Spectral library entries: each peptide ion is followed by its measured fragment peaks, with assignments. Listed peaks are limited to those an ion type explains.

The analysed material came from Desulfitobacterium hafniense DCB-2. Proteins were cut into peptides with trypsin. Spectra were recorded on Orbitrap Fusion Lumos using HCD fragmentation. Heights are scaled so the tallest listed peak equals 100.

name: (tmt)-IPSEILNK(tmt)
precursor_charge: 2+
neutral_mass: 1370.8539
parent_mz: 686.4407
masses: [230.172, 296.127, 314.137, 315.262, 343.257, 376.279, 427.222, 473.296, 490.323, 540.307, 603.409, 628.393, 656.388, 716.494, 769.474, 845.538, 882.557, 915.552, 932.569, 1029.623]
heights: [100, 5, 9, 33, 27, 10, 6, 1, 12, 1, 10, 1, 5, 4, 2, 2, 1, 1, 2, 16]
assignment: ["cleaved tag", "int PSE-H2O", "int PSE", "a1", "b1", "y1", "int PSEI", "y2-NH3", "y2", "int PSEIL", "y3", "a4", "b4", "y4", "b5", "y5", "b6", "y6-NH3", "y6", "y7"]
Reliability: 99%

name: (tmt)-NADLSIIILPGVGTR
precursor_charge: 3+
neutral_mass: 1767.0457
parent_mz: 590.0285
masses: [155.083, 158.094, 175.120, 199.182, 227.177, 230.172, 254.152, 293.672, 311.174, 316.164, 333.191, 344.217, 387.259, 412.223, 415.234, 415.254, 432.260, 472.256, 489.282, 530.282, 568.325, 569.309, 586.336, 615.372, 643.367, 681.410, 682.395, 699.421, 702.404, 712.389, 730.400, 812.505, 815.489, 825.474, 843.485, 925.590, 956.569, 1069.653]
heights: [14, 4, 11, 9, 6, 24, 8, 12, 4, 6, 5, 6, 2, 3, 2, 5, 4, 2, 16, 42, 3, 9, 100, 3, 24, 3, 2, 23, 7, 50, 74, 34, 10, 17, 61, 12, 29, 4]
assignment: ["int PG", "y1-NH3", "y1", "int II-CO", "int II", "cleaved tag", "int PGV", "y6^2", "int PGVG", "y3-NH3", "y3", "b1", "a2", "int PGVGT", "y4-NH3", "b2", "y4", "y5-NH3", "y5", "b3", "y6-H2O", "y6-NH3", "y6", "a4", "b4", "y7-H2O", "y7-NH3", "y7", "a5", "b5-H2O", "b5", "y8", "a6", "b6-H2O", "b6", "y9", "b7", "b8"]
Reliability: 99%

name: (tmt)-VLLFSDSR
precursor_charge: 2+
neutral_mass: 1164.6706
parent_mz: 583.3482
masses: [112.088, 120.082, 157.110, 158.094, 175.121, 199.182, 203.068, 227.177, 230.172, 233.167, 244.143, 245.127, 261.162, 262.153, 301.246, 329.242, 332.127, 350.138, 360.154, 414.332, 442.327, 447.187, 464.214, 527.417, 555.412, 574.343, 594.257, 611.283, 674.486, 702.481, 724.368, 761.518, 771.504, 789.513, 837.453, 886.530, 904.541]
heights: [2, 8, 1, 10, 15, 3, 2, 4, 40, 2, 4, 11, 1, 100, 17, 26, 1, 1, 3, 3, 28, 2, 1, 3, 27, 2, 2, 4, 3, 10, 5, 1, 1, 4, 12, 2, 26]
assignment: ["imm R-NH3", "imm F", "y1-H2O", "y1-NH3", "y1", "int LL-CO", "int SD", "int LL", "cleaved tag", "int LF-CO", "y2-H2O", "y2-NH3", "int LF", "y2", "a1", "b1", "int FSD-H2O", "int FSD", "y3-NH3", "a2", "b2", "y4-NH3", "y4", "a3", "b3", "p-H2O^2", "y5-NH3", "y5", "a4", "b4", "y6", "a5", "b5-H2O", "b5", "y7", "b6-H2O", "b6"]
Reliability: 99%

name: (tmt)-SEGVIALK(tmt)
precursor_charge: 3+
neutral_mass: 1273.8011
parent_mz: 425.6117
masses: [157.135, 185.130, 230.172, 245.186, 289.210, 317.205, 359.253, 376.280, 418.254, 428.238, 446.249, 475.276, 485.260, 489.365, 503.271, 560.402, 574.345, 584.329, 602.340, 673.487, 687.430, 715.425, 786.463]
heights: [11, 3, 21, 1, 2, 7, 2, 75, 5, 1, 23, 8, 2, 50, 100, 48, 67, 1, 95, 5, 5, 20, 5]
assignment: ["int IA-CO", "int IA", "cleaved tag", "y2^2", "a1", "b1", "y1-NH3", "y1", "a2", "b2-H2O", "b2", "a3", "b3-H2O", "y2", "b3", "y3", "a4", "b4-H2O", "b4", "y4", "a5", "b5", "b6"]
Reliability: 99%

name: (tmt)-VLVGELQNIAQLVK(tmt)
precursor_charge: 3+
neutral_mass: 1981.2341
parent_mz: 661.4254
masses: [230.172, 301.247, 329.242, 356.196, 376.280, 442.328, 475.349, 541.397, 588.434, 598.418, 699.467, 716.494, 727.462, 787.531, 840.544, 968.605, 1082.651]
heights: [38, 8, 23, 7, 66, 20, 48, 29, 21, 19, 15, 17, 100, 34, 36, 24, 27]
assignment: ["cleaved tag", "a1", "b1", "int LQN", "y1", "b2", "y2", "b3", "y3", "b4", "y4-NH3", "y4", "b5", "y5", "b6", "b7", "b8"]
Reliability: 99%

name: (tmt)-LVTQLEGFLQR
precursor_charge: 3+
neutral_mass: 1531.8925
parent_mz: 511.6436
masses: [101.072, 102.056, 120.082, 158.094, 175.120, 177.104, 187.073, 205.099, 212.105, 215.141, 230.116, 230.172, 242.152, 243.136, 286.153, 300.158, 303.180, 315.262, 318.184, 334.142, 343.257, 399.238, 414.332, 416.265, 442.326, 515.381, 525.364, 543.375, 563.334, 603.329, 620.356, 643.439, 653.423, 671.434, 731.388, 749.398, 756.525, 784.518, 862.483, 970.582]
heights: [13, 10, 29, 5, 35, 6, 4, 5, 5, 6, 3, 21, 7, 4, 19, 3, 19, 12, 5, 6, 53, 7, 7, 22, 67, 3, 45, 42, 13, 3, 100, 16, 16, 81, 20, 58, 3, 12, 19, 4]
assignment: ["imm Q", "imm E", "imm F", "y1-NH3", "y1", "int GF-CO", "int EG", "int GF", "int TQ-H2O", "int LE-CO", "int TQ", "cleaved tag", "int QL", "int LE", "y2-NH3", "int LEG", "y2", "a1", "int GFL", "int EGF", "b1", "y3-NH3", "a2", "y3", "b2", "a3", "b3-H2O", "b3", "y4", "y5-NH3", "y5", "a4", "b4-H2O", "b4", "y6-H2O", "y6", "a5", "b5", "y7", "b7"]
Reliability: 99%